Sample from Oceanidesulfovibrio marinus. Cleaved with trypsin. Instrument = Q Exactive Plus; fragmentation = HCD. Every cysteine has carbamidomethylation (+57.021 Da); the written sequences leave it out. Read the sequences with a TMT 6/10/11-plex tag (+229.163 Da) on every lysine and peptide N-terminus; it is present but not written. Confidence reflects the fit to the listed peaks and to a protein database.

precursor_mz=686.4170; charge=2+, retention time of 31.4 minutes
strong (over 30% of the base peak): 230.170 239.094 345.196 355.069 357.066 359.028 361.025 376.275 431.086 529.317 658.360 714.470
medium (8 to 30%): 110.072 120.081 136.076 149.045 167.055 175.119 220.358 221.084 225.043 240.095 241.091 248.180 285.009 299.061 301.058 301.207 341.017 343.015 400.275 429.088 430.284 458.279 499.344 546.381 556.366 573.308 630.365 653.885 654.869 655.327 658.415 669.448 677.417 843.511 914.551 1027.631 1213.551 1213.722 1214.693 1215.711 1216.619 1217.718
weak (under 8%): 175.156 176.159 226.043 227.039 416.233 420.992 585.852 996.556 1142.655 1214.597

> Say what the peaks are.
230.17: whole tag
345.20: b1+
376.28: y1+
430.28: a2+
458.28: b2+
529.32: b3+
546.38: y3+
630.37: a4+
658.36: b4+
714.47: y5+
843.51: y6+
914.55: y7+
996.56: b8+
1027.63: y8+

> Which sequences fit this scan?
DIAQ(deam)PAGLK
How sure: high

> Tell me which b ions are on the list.
b1, b2, b3, b4 and b8.

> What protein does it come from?
C4-dicarboxylate ABC transporter substrate-binding protein (DQK91_02430, A0A6P1ZLW4), residues 305 to 313.

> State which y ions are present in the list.
y1, y3, y5, y6, y7 and y8.